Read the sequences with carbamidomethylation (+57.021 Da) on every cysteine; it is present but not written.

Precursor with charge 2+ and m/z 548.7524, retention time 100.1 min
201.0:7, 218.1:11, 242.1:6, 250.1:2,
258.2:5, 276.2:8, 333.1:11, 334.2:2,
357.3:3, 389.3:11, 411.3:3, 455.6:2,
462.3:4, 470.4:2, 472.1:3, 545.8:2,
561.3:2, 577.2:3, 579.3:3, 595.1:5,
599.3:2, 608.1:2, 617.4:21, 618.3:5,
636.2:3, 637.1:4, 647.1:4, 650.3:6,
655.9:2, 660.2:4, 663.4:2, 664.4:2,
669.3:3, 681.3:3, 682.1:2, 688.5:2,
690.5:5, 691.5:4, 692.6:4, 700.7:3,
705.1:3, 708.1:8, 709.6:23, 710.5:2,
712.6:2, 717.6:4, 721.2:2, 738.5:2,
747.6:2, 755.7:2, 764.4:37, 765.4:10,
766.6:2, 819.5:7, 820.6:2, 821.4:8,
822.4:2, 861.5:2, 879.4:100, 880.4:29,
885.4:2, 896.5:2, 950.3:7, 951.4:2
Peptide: GCDFDLLEK
Confidence: 50%
Competing matches: GCDFDILEK [50%]
The I/L forms fit the peaks equally well.
Precursor neutral mass: 1095.490 Da
Marked peaks (first sequence):
276.2 y2
389.3 y3
617.4 y5
764.4 y6
879.4 y7
218.1 b2
333.1 b3
595.1 b5
821.4 b7
950.3 b8
258.2 y2-18
599.3 y5-18
861.5 y7-18
577.2 b5-18
618.3 y5 iso1
765.4 y6 iso1
822.4 b7 iso1
880.4 y7 iso1
951.4 b8 iso1

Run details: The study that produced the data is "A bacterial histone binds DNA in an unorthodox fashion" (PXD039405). The sample: organism: Bdellovibrio bacteriovorus; material: cells; extract: sucrose gradient top fraction (soluble cytosolic proteins); method: LTQ Orbitrap Velos, CID, 120 min stepped gradient. Cleaved with trypsin. Fragmentation by CID. Low-resolution MS/MS; allow 0.5 m/z on fragment masses.